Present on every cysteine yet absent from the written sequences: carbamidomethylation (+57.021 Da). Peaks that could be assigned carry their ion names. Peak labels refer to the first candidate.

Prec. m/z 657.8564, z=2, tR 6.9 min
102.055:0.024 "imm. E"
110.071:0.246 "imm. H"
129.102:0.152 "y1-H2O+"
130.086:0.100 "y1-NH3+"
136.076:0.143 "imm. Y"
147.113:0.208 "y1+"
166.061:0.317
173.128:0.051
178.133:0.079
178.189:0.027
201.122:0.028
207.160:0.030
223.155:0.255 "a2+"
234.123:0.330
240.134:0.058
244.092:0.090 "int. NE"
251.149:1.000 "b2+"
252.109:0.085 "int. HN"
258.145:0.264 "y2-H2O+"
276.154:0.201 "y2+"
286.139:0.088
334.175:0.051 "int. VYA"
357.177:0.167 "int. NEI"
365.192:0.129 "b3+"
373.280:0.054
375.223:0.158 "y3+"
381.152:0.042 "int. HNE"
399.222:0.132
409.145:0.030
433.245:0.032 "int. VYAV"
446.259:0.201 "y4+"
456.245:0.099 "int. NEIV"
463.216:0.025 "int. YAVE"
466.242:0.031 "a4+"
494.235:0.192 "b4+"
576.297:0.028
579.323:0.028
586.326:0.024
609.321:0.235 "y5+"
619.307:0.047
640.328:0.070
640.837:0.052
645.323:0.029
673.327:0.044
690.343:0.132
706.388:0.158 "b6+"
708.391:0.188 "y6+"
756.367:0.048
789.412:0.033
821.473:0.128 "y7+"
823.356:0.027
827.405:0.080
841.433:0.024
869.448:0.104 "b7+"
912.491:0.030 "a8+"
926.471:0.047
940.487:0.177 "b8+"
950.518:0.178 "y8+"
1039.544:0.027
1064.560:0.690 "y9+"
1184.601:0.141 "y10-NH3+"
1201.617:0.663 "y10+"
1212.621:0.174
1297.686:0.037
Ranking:
1) LHNEIVYAVEK, 0.99
PTMs: none
Calculated monoisotopic mass: 1313.6980 Da
Share of listed intensity explained: 75%
Bond coverage: 10 of 10
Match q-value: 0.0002
Order taken from the database: none

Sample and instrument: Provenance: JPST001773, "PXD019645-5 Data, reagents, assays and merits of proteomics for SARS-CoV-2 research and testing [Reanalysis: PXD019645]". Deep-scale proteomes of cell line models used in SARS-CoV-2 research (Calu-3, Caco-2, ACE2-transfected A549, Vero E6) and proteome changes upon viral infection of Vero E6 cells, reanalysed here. Enzymatic digestion was performed using trypsin. The measurements were made on Orbitrap Fusion Lumos.